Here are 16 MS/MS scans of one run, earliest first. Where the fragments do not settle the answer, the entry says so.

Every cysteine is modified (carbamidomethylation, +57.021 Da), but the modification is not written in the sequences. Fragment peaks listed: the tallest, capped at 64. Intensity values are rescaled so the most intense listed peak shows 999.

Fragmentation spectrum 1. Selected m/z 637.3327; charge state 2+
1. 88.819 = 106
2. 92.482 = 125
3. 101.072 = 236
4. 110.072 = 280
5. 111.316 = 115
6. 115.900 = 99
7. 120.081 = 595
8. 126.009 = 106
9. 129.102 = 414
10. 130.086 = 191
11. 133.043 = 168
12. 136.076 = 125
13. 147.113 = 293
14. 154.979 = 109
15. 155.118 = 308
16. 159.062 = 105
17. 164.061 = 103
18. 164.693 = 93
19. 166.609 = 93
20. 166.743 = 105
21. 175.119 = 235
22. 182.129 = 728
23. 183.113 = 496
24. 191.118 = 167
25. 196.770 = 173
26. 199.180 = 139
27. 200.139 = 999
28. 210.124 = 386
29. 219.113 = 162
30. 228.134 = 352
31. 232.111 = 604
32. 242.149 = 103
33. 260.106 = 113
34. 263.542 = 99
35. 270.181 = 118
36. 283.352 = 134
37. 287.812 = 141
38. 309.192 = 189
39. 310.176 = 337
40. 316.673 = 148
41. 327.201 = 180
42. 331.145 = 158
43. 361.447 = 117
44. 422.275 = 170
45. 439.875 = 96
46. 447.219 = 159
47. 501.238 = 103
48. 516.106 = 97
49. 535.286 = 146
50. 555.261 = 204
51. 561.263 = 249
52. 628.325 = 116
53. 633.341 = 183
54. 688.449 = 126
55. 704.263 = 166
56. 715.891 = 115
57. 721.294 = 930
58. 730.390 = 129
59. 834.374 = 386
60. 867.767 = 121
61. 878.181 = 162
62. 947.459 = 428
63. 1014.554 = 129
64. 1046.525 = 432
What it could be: not identified
Measured neutral mass: 1272.651 Da

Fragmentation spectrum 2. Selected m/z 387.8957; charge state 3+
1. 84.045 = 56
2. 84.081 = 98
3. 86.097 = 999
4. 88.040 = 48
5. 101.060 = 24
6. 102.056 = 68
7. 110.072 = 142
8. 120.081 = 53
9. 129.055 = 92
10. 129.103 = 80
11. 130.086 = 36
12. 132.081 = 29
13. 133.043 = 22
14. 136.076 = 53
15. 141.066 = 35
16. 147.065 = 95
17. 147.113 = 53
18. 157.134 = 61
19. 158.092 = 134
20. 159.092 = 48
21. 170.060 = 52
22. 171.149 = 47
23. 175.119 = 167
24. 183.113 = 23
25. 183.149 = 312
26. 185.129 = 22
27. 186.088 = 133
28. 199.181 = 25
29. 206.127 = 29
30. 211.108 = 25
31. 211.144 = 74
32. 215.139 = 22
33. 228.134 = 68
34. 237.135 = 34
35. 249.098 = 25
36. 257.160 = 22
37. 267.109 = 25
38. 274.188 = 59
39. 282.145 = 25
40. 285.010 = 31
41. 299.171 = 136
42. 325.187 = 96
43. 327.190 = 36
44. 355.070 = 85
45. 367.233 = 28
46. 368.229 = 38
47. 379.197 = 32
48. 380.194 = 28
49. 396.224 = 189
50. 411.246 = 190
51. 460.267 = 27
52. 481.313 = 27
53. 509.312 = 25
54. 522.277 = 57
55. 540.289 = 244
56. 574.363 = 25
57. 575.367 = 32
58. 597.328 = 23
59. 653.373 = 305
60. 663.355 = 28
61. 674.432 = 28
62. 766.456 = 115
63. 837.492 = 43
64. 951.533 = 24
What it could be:
* PINAIIEHVR, 90%
Formula: C52H88N16O14 | Precursor mass error: -1.1 ppm | Measured neutral mass: 1160.665 Da | Order taken from the database: P1-I2
Matched peaks:
84.045 imm E-H2O
86.097 imm L/I
102.056 imm E
110.072 imm H
157.134 int AI-CO
158.092 y(1)-NH3
175.119 y(1)
183.149 a(2)
185.129 int AI
186.088 int NA
206.127 y(3)++
211.144 b(2)
228.134 int IN
237.135 int HV
249.098 int EH-H2O
257.160 y(2)-NH3
267.109 int EH
274.188 y(2)
299.171 int INA
325.187 b(3)
327.190 y(5)++
368.229 a(4)
379.197 b(4)-NH3
380.194 int IEH
396.224 b(4)
411.246 y(3)
481.313 a(5)
509.312 b(5)
522.277 y(4)-H2O
540.289 y(4)
653.373 y(5)
766.456 y(6)
837.492 y(7)
951.533 y(8)

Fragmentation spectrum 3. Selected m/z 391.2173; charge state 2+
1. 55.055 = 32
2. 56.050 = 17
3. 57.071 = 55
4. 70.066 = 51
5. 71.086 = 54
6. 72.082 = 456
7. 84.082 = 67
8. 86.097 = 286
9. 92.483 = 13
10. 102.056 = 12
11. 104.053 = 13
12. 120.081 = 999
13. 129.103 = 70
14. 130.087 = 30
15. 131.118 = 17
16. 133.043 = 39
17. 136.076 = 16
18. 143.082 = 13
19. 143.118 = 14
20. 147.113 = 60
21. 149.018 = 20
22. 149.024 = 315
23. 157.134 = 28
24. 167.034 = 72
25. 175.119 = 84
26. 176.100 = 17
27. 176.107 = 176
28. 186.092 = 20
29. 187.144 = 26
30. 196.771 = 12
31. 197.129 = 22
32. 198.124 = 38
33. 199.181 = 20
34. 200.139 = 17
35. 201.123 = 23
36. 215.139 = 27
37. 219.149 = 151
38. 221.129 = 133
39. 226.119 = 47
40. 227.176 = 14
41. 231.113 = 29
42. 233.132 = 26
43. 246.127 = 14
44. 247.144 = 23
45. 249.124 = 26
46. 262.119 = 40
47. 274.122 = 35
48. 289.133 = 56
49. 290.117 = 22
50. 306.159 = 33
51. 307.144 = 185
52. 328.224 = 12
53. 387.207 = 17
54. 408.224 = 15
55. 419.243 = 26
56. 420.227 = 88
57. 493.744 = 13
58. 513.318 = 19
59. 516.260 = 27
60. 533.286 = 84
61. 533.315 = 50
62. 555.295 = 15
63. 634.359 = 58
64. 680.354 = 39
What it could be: no reliable match
Measured neutral mass: 780.420 Da

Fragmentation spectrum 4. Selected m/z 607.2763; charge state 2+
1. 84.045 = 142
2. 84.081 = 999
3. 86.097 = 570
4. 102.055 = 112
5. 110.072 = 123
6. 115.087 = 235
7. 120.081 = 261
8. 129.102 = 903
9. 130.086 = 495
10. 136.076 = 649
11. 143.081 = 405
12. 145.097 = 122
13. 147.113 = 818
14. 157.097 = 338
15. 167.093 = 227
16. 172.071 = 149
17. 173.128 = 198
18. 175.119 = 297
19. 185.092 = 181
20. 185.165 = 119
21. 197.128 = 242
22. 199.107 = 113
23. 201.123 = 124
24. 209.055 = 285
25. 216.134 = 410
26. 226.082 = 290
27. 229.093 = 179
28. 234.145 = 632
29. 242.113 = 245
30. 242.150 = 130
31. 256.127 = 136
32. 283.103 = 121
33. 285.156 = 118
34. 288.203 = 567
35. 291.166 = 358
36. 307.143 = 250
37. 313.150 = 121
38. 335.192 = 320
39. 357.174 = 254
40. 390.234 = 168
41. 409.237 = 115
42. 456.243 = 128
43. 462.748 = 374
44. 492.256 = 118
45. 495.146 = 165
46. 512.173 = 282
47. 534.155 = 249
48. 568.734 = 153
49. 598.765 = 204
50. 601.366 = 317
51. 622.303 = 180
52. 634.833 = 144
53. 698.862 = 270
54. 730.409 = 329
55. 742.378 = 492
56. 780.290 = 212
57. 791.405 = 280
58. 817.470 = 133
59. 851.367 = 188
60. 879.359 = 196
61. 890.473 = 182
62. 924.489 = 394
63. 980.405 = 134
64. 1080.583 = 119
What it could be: no peptide assigned
Measured neutral mass: 1212.538 Da

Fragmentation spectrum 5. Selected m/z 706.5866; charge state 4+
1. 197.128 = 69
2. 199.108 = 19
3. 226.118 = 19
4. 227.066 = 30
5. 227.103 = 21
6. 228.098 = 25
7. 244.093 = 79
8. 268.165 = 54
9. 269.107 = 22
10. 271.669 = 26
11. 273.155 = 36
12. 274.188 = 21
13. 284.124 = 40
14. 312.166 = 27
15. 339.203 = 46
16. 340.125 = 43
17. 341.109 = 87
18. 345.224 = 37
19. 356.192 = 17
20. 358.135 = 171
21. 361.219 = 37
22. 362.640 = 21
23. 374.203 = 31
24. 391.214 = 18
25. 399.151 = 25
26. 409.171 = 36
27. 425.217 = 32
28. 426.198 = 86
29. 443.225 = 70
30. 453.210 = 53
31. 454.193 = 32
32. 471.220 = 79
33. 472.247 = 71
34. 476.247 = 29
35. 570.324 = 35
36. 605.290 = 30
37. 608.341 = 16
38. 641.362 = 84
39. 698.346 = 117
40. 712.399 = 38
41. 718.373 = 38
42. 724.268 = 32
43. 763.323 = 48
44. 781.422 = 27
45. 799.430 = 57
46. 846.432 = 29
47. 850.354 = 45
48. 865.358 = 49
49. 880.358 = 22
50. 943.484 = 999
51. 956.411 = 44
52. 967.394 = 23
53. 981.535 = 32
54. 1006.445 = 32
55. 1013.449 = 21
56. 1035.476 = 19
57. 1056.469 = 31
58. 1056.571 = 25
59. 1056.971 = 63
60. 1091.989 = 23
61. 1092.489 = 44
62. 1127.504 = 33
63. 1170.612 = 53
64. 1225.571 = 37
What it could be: unidentified
Measured neutral mass: 2822.317 Da

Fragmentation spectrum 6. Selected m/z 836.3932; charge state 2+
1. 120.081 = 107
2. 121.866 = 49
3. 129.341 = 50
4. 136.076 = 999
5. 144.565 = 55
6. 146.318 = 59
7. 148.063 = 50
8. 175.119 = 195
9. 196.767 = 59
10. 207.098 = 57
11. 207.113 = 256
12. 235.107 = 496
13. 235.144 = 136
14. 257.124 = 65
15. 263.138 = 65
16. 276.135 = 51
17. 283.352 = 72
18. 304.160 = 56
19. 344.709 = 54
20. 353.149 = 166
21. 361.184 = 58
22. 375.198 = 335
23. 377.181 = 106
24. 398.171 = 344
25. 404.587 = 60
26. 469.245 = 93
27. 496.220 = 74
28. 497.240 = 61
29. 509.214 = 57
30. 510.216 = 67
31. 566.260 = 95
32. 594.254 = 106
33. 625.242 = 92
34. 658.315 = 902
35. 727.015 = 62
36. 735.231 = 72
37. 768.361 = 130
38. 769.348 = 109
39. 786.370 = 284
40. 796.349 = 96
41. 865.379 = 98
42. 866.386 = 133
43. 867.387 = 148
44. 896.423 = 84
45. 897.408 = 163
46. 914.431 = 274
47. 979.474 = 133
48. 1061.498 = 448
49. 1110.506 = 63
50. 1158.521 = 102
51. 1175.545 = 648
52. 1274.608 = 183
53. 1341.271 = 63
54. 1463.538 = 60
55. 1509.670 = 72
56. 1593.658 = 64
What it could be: not identified
Measured neutral mass: 1670.772 Da

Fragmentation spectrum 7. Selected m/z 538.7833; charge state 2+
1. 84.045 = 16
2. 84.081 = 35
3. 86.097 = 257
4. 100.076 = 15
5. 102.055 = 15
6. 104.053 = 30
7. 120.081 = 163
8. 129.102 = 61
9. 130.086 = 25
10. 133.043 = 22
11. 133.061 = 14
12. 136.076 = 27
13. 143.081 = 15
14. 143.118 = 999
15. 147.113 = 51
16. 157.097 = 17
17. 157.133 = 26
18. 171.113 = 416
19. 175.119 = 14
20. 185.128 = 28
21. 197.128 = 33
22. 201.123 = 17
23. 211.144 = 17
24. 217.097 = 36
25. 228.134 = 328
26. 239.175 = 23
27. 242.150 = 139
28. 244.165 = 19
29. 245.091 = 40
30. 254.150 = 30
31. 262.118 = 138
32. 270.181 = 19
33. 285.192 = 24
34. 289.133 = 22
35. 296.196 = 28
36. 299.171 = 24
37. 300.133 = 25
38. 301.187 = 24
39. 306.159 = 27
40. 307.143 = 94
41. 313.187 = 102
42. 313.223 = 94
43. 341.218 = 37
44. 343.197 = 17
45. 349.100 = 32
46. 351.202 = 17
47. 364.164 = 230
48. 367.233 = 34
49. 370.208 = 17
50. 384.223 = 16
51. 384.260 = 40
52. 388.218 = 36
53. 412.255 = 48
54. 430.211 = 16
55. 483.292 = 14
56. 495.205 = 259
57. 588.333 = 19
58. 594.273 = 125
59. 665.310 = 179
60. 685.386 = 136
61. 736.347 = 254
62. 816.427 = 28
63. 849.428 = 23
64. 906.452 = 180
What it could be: no confident match
Measured neutral mass: 1075.552 Da
Part of the spectrum fits: FNMPSISGPK, charge 2, m/z 539.27; its peaks: y(1) 147.113, y(2) 244.165, b(2) 262.118, y(3) 301.187, y(4) 388.218, y(6) 588.333, y(7) 685.386, y(8) 816.427

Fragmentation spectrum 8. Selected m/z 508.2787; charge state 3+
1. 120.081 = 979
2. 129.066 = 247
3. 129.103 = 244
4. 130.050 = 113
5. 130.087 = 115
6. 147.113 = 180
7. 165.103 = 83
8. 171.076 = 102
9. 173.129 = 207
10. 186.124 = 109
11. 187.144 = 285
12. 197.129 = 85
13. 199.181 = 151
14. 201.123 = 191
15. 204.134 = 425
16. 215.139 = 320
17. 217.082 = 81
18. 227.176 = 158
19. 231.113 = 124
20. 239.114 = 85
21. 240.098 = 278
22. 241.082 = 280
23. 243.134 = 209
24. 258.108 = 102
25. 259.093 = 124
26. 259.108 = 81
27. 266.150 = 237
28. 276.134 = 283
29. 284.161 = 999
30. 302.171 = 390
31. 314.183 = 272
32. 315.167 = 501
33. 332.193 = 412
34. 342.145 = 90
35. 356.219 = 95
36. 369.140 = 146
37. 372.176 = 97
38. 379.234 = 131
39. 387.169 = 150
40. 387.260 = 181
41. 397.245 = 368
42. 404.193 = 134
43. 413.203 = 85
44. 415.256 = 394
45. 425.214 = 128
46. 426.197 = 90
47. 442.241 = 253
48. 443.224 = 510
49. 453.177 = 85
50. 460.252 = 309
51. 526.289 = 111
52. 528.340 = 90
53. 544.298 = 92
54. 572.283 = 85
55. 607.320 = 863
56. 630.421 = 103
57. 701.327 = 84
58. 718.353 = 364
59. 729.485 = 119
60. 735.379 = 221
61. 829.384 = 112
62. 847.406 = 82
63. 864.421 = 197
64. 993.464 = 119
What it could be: no reliable match
Measured neutral mass: 1521.814 Da

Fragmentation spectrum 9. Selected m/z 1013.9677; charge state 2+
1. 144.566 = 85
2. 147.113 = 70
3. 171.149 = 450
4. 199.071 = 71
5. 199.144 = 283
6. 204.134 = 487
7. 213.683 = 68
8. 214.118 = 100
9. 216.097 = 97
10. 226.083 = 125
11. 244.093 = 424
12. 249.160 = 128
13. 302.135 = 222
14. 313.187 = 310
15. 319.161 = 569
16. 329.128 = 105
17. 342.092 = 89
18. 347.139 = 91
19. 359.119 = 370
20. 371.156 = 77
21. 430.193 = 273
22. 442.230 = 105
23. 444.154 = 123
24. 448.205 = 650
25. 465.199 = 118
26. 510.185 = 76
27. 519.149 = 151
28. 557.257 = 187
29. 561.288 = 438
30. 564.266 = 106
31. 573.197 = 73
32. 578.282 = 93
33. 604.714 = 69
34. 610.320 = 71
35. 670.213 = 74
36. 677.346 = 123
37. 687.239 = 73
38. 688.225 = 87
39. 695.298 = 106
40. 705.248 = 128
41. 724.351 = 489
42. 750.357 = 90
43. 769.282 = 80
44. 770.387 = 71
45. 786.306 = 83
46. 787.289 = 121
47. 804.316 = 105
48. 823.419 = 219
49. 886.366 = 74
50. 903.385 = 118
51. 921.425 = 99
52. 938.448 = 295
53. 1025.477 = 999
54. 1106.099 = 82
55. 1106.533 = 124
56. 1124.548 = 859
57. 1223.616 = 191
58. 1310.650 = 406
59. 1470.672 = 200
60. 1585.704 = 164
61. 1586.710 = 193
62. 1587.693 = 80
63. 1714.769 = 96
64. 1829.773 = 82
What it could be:
* VVNEDCSVVSDVYIENGK as its M+1 isotope, 50%
* QVEAELM(ox)DKLDSM(ox)VSDGK, 5%
Measured neutral mass: 2025.921 Da (M+1 peak)
Matched peaks under the best match:
147.113 y(1)
171.149 a(2)
199.144 b(2)
204.134 y(2)
302.135 int VSD
313.187 b(3)
329.128 int CSV-H2O
347.139 int CSV
359.119 int NED
430.193 y(4)-NH3
442.230 b(4)
465.199 int SDVY
519.149 int NEDC
557.257 b(5)
786.306 b(7)-H2O
787.289 b(7)-NH3
804.316 b(7)
886.366 b(8)-NH3
903.385 b(8)
1106.533 y(10)-NH3

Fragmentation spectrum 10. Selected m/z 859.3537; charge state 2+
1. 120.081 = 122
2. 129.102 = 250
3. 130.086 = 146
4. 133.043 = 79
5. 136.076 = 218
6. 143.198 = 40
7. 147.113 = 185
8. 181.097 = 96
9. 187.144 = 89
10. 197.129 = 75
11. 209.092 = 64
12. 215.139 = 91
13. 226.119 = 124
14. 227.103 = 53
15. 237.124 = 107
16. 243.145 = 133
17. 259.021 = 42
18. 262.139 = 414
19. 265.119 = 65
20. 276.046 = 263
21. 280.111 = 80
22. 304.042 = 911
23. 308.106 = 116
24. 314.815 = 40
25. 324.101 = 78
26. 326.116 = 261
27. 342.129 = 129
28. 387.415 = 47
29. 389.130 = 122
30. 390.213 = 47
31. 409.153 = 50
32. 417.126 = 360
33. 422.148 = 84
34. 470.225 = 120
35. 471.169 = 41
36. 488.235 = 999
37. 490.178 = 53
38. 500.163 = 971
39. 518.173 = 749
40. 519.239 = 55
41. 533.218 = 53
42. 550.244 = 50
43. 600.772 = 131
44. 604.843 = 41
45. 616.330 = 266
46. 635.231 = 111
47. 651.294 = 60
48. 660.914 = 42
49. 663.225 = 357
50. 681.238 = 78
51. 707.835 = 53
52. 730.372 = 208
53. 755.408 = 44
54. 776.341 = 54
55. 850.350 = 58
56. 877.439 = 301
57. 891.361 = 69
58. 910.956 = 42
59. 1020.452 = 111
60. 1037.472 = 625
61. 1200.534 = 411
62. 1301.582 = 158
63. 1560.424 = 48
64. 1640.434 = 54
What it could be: not identified
Measured neutral mass: 1716.693 Da

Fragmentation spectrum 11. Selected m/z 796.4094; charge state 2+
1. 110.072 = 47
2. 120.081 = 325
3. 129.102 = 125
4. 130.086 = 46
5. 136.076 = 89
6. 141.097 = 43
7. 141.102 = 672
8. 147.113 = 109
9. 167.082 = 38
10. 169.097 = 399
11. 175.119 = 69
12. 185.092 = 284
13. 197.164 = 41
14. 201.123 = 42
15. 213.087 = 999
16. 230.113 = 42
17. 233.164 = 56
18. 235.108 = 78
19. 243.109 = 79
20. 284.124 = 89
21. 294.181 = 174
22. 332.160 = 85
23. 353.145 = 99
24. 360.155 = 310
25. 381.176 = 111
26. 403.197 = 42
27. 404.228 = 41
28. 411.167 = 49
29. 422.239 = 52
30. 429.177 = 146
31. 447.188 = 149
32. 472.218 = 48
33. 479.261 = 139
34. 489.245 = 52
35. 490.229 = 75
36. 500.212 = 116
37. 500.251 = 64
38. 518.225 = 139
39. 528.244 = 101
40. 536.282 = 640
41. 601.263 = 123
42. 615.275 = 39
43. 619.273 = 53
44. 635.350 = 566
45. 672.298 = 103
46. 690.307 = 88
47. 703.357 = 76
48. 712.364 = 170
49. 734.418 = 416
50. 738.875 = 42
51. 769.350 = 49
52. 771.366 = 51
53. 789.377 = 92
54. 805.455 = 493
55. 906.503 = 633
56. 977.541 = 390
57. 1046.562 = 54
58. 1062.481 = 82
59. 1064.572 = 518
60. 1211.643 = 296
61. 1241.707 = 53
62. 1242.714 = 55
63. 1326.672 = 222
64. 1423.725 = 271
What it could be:
* PAPDFSATAVVGGQFK, 90%
Formula: C73H110N18O22 | Precursor mass error: +0.0 ppm | Measured neutral mass: 1590.804 Da | Order taken from the database: P1-A2
Matched peaks:
120.081 imm F
129.102 y(1)-H2O
130.086 y(1)-NH3
141.102 a(2)
147.113 y(1)
169.097 b(2)
185.092 int PD-CO
213.087 int PD
235.108 int FS
243.109 int GGQ
284.124 int APD
294.181 y(2)
360.155 int PDF
381.176 b(4)
404.228 y(3)-H2O
422.239 y(3)
447.188 int PDFS
479.261 y(4)
500.251 a(5)
518.225 int PDFSA
528.244 b(5)
536.282 y(5)
615.275 b(6)
619.273 int PDFSAT
635.350 y(6)
703.357 y(14)-H2O++
712.364 y(14)++
734.418 y(7)
738.875 y(15)-H2O++
769.350 b(8)-H2O
805.455 y(8)
906.503 y(9)
977.541 y(10)
1046.562 y(11)-H2O
1064.572 y(11)
1211.643 y(12)
1326.672 y(13)
1423.725 y(14)

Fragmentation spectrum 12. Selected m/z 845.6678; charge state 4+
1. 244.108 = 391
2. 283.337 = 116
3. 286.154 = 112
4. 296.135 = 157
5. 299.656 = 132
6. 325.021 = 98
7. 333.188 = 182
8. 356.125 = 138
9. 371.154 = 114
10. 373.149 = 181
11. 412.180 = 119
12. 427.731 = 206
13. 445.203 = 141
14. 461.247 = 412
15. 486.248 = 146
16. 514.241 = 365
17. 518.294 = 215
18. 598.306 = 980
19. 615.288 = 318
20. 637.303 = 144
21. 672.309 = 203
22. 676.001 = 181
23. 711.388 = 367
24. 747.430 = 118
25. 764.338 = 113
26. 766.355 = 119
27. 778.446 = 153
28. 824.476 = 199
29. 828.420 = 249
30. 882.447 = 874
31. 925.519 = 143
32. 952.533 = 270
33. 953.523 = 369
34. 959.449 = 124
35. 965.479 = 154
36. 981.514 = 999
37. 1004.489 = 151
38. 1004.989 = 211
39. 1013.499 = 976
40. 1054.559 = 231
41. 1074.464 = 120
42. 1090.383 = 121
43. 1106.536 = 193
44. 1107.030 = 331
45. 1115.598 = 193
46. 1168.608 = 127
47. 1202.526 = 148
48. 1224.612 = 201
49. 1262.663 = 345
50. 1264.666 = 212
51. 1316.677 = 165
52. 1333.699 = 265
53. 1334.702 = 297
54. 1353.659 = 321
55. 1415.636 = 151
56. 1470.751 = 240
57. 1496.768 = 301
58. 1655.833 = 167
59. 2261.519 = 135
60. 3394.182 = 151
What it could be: unassigned
Measured neutral mass: 3378.642 Da

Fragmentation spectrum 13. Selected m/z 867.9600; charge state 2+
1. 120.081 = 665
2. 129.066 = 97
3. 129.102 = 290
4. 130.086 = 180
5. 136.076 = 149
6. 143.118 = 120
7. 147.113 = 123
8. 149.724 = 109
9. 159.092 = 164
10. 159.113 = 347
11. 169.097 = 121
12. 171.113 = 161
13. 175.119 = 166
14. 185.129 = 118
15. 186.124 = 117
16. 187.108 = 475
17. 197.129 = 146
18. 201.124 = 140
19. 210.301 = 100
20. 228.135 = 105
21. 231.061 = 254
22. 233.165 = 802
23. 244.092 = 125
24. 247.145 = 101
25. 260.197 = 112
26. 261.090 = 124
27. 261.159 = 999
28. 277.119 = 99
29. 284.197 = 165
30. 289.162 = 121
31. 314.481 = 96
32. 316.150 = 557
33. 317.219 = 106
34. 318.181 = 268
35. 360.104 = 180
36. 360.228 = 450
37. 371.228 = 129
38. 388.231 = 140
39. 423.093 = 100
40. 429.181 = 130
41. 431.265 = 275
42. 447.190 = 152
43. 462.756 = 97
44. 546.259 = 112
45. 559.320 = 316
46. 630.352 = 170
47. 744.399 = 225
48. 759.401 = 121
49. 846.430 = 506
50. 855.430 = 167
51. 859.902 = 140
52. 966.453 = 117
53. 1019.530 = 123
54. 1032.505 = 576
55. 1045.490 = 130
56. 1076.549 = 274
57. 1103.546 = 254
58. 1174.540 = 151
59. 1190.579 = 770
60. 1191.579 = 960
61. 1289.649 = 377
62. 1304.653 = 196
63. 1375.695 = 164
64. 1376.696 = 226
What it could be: none found
Measured neutral mass: 1733.905 Da

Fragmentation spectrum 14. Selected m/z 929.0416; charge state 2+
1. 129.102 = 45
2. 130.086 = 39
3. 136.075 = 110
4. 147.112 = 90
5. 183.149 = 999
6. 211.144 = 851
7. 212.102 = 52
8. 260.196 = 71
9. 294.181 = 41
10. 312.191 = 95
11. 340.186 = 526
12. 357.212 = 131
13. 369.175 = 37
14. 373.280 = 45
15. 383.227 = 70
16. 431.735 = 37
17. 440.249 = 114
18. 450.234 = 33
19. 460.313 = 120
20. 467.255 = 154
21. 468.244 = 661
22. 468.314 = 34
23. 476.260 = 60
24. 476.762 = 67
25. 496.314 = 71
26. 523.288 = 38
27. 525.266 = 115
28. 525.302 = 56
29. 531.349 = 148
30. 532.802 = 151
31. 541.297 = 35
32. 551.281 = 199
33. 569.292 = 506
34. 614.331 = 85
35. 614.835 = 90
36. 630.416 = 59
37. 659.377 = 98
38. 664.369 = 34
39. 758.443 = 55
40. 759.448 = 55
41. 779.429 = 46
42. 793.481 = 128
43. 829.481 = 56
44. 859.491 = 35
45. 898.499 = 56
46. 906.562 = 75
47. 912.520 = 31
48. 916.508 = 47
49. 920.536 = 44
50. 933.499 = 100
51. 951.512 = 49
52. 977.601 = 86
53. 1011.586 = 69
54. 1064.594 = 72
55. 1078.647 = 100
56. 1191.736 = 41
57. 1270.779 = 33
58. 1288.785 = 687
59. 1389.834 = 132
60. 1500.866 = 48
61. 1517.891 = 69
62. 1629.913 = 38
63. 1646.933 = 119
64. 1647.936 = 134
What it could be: no confident match
Measured neutral mass: 1856.069 Da

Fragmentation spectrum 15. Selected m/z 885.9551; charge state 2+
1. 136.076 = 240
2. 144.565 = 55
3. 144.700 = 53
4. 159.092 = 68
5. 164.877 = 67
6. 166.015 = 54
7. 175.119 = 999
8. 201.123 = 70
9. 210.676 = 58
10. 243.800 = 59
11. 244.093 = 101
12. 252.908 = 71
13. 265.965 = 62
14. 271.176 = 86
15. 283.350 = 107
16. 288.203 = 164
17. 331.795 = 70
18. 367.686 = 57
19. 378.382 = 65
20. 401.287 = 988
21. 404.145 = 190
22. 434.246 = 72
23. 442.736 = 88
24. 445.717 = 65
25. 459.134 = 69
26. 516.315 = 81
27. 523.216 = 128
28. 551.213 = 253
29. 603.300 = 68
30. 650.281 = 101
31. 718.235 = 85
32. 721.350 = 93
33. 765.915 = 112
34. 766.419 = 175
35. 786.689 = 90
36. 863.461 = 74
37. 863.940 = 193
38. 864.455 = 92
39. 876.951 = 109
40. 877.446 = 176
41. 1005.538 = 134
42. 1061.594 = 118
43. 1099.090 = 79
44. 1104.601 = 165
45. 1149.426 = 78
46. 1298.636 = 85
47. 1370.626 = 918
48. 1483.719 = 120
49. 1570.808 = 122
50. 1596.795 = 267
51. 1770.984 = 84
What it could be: unidentified
Measured neutral mass: 1769.896 Da

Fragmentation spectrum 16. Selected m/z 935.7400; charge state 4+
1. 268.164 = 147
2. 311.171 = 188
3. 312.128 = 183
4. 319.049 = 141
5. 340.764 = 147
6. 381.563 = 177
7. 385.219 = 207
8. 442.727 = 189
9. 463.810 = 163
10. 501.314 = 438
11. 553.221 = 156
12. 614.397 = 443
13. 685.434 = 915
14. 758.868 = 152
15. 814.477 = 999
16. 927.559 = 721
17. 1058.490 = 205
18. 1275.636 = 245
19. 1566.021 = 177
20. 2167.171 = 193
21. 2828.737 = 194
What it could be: none found
Measured neutral mass: 3738.931 Da

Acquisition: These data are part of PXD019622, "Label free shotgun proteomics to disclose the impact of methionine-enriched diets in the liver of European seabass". The sample derives from Dicentrarchus labrax. The sample: material: liver; time: 85 days of feeding. Digestion protease: trypsin. The mass spectrometer was Q Exactive.